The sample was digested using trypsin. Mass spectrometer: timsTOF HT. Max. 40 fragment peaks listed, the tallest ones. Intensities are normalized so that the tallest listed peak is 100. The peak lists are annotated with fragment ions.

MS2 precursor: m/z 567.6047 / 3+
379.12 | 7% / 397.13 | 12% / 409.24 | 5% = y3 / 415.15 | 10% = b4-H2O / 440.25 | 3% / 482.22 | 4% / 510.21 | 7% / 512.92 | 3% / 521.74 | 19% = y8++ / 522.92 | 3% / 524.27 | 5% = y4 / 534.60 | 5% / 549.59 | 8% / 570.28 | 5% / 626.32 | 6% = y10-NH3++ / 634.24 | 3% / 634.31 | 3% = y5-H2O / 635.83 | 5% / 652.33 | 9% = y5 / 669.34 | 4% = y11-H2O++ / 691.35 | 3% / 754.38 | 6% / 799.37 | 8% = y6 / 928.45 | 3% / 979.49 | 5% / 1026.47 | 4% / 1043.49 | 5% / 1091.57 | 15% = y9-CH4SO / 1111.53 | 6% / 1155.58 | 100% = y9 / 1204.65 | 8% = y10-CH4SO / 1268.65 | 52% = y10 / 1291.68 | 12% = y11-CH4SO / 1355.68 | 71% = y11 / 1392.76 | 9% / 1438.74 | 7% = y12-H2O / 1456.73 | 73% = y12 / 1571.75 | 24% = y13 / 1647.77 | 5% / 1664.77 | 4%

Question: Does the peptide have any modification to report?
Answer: Yes. What should be reported: oxidation on M9.

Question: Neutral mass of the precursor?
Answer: 1699.792 Da; that is (m/z − 1.00728) times 3.

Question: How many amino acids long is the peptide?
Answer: 14 residues long.

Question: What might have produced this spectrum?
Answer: EDTSLLDKM[Oxidation]QDYVK
Posterior probability: 0.99
Also possible: none

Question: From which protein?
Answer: Apolipoprotein C-III (APOC3, P27917), residues 24 to 37; the same sequence is also encoded elsewhere (other genes: 2).

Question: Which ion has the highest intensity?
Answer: m/z 1155.58 is identified as y9, representing the last 9 residues (LDKMQDYVK), charge 1+.

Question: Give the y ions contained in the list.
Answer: y3, y4, y5, y6, y8, y9, y10, y11, y12 and y13.